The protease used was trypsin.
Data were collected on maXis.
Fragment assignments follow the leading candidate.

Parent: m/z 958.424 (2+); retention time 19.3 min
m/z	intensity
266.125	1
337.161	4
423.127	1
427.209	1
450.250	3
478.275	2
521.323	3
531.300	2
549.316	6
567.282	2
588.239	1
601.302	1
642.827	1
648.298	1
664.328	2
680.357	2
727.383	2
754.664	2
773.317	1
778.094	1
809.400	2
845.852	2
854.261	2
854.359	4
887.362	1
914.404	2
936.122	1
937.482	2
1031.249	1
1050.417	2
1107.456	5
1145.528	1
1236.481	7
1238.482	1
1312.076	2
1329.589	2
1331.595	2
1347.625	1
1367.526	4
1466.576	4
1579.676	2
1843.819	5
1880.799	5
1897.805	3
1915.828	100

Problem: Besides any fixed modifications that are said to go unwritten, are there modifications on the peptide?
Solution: Yes, it bears carbamidomethylation on C12.

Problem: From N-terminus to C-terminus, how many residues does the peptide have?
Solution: Residue count: 15.

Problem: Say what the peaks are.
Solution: b3 = 337.161 | y3 = 427.209 | b4 = 450.250 | internal HQLV = 478.275 | a5 = 521.323 | b5-H2O = 531.300 | b5 = 549.316 | b6 = 680.357 | y5 = 773.317 | b7 = 809.400 | y13-NH3²⁺ = 845.852 | y13²⁺ = 854.359 | y6 = 887.362 | y14-NH3²⁺ = 914.404 | y7 = 1050.417 | y8 = 1107.456 | y9 = 1236.481 | b11 = 1329.589 | y10 = 1367.526 | y11 = 1466.576 | y12 = 1579.676 | prec = 1915.828

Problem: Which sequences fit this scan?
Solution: AHQLVMEGYNWC(+57.02)HDR (confidence 99%)

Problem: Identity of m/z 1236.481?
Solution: Peak at m/z 1236.481, assigned y9: the last 9 residues (EGYNWCHDR), charge 1+.

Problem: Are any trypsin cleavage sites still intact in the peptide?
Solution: No, none.

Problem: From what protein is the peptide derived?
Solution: Serine/threonine-protein phosphatase 2A catalytic subunit alpha isoform (PPP2CA, P67775), residues 240 to 254 (not unique: other genes encoding it, 1).